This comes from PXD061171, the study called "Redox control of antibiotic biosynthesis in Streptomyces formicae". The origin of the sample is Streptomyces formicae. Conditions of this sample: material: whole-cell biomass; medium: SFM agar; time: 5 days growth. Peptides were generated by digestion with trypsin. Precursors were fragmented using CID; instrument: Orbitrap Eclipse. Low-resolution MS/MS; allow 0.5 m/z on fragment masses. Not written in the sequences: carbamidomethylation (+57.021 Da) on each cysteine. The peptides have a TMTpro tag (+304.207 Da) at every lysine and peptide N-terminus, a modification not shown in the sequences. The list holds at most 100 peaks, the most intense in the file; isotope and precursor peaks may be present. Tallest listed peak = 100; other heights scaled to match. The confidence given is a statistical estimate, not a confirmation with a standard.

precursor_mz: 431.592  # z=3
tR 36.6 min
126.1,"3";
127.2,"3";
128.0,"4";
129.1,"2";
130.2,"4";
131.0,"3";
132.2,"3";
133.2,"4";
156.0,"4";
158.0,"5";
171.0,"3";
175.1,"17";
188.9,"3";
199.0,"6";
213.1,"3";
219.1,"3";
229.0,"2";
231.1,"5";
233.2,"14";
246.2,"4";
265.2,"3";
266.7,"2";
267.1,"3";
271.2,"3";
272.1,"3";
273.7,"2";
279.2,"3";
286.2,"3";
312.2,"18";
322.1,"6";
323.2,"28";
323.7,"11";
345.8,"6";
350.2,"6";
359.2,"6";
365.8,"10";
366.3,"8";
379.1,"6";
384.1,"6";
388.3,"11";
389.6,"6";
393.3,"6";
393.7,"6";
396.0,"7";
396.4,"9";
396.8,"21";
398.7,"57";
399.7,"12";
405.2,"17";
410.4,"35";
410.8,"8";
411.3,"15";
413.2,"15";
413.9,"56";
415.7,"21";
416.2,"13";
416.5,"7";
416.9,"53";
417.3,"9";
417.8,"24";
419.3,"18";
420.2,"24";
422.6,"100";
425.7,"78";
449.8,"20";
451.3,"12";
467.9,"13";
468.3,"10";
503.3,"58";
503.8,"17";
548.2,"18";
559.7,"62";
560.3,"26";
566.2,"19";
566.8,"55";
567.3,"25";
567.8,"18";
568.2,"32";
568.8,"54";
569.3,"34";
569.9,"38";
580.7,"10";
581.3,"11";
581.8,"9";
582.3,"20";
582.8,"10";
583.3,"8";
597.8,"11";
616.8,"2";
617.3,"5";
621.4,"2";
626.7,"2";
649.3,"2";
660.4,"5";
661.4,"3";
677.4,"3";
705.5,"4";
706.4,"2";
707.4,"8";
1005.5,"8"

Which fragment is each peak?
ion	m/z
y1	175.1
y3	359.2
y8++	416.9
p-H2O+++	425.7
b6++	467.9
b7++	503.3
b8++	559.7
y6	660.4
b7	1005.5

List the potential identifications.
RATTEAALR
Chance of being right: 95%
Lower-ranked matches: none in contention

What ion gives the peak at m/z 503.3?
m/z 503.3: b7++, the first 7 residues (RATTEAA), charge 2+.

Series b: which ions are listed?
b6, b7 and b8.